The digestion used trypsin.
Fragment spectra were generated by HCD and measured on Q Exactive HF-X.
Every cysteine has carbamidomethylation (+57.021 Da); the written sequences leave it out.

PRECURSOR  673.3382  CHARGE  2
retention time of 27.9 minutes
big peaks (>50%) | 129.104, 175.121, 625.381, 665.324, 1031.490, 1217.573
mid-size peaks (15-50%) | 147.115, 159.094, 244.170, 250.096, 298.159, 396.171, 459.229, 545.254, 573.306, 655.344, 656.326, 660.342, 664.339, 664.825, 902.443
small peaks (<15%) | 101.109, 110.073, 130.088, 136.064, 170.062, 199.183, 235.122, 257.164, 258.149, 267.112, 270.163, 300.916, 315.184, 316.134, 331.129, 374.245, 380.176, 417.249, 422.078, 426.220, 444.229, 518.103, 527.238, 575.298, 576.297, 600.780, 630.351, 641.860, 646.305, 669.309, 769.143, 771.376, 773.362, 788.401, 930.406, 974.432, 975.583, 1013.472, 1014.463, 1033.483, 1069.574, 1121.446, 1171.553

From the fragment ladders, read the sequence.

The precursor at m/z 673.3382, charge 2+, has a neutral mass of 1344.662 Da.

y series, read from the C-terminus, beginning at water plus a proton (19.018):
y1 175.121: +156.103 = R
y ion 573.306: +398.185 = a stretch that the mass alone does not identify
y ion 660.342: +87.036 = S
y ion 788.401: +128.059 = Q
y ion 902.443: +114.042 = N
y ion 1031.490: +129.047 = E
y ion 1217.573: +186.083 = W
Delta (MH+ - last y): 128.10 = K

Reading the b ions from the N-terminus, with a proton (1.007) as the start:
b2 315.184: +314.177 = tentatively K + W, order unknown
b3 444.229: +129.045 = E
b ion 773.362: +329.133 = a stretch that the mass alone does not identify
b ion 1171.553: +398.191 = a stretch that the mass alone does not identify
From the end of the b ladder to the whole peptide (MH+, less water): 156.11 = R

These steps get as far as KWENQS<gap 398.191>R, leaving the gaps open.

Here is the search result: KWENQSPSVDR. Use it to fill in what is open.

Gap 398.191 -> PSVD (398.180)
The peptide's calculated mass is 1344.642 Da.

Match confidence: firm
Fragment assignments: y9 = 1031.490 | y1 = 175.121 | y10 = 1217.573 | p-NH3++ 13C = 665.324 | p-NH3++ = 664.825 | y5 = 573.306 | y8 = 902.443 | y6 = 660.342 | b2-NH3 = 298.159 | imm W = 159.094 | y4-NH3 = 459.229 | p-H2O++ = 664.339 | y7 = 788.401 | b2 = 315.184 | b3 = 444.229 | b10 = 1171.553 | y9-NH3 = 1014.463 | internal WE = 316.134 | a1 = 101.109 | y7-NH3 = 771.376 | y10-NH3++ = 600.780 | b6 = 773.362 | y9-H2O = 1013.472 | b3-H2O = 426.220 | b5-NH3 = 669.309